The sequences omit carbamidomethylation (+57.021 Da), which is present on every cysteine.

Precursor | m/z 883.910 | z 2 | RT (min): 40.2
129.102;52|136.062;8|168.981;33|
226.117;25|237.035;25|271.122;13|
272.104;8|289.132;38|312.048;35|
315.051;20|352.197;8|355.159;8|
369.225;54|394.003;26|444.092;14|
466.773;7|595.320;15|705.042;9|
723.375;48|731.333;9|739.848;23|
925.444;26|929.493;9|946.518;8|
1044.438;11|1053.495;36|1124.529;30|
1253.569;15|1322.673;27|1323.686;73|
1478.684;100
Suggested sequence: KCPQEAGASDQPEPPR (99%)
Modifications: only the fixed ones; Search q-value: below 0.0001; Order not fixed by the main ion series: K1-C2, P3-Q4, G7-A8, S9-D10, P12-E13, P14-R16
Peak identities:
129.102;52 = none|136.062;8 = none|168.981;33 = none|
226.117;25 = int(PQ)|237.035;25 = none|271.122;13 = b2-18|
272.104;8 = b2-17|289.132;38 = b2|312.048;35 = none|
315.051;20 = none|352.197;8 = y3-17|355.159;8 = int(PQE)|
369.225;54 = y3|394.003;26 = none|444.092;14 = none|
466.773;7 = none|595.320;15 = y5|705.042;9 = none|
723.375;48 = y6|731.333;9 = y14-17^2|739.848;23 = y14^2|
925.444;26 = y8|929.493;9 = none|946.518;8 = none|
1044.438;11 = b10|1053.495;36 = y10|1124.529;30 = y11|
1253.569;15 = y12|1322.673;27 = none|1323.686;73 = none|
1478.684;100 = y14

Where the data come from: Species listed for the study: Macaca mulatta and Rattus norvegicus. Experimental condition: material: dorsolateral prefrontal cortex; time: 25.3 years of age; age group: aged; extract: heat-stable fraction, total lysate (unenriched). enzyme=trypsin. Tandem mass spectra were obtained on Q Exactive.